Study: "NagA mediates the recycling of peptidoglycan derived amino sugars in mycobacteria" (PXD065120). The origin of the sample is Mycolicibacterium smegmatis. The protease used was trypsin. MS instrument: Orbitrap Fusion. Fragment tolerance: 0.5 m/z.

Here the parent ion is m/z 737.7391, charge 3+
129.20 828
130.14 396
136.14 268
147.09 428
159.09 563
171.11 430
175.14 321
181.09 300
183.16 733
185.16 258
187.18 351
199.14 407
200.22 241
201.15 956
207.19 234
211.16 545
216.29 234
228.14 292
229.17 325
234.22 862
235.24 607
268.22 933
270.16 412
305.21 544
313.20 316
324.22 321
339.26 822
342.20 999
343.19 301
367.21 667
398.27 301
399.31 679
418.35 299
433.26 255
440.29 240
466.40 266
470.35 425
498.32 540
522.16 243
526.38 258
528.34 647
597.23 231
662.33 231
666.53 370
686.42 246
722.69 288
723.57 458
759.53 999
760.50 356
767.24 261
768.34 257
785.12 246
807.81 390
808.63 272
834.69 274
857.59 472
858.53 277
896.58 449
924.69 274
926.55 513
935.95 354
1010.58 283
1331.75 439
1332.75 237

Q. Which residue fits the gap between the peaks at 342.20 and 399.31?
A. A difference of 57.11 is observed; it matches glycine (G), residue mass 57.02.

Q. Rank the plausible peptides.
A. MPLGVVGILSSFNHPLMIASK
P(correct): 0.99

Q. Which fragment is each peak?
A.
- 759.53: y7
- 342.20: b3
- 201.15: a2
- 234.22: y2
- 129.20: y1-H2O
- 399.31: b4
- 211.16: b2-H2O
- 305.21: y3
- 498.32: b5
- 857.59: y16++
- 896.58: y8
- 1331.75: y12
- 147.09: y1
- 807.81: y15++
- 666.53: y12++
- 760.50: y7 isotope
- 935.95: y18++
- 229.17: b2
- 324.22: b3-H2O
- 418.35: y4
- 1010.58: y9
- 1332.75: y12 isotope
- 216.29: y2-H2O
- 662.33: y6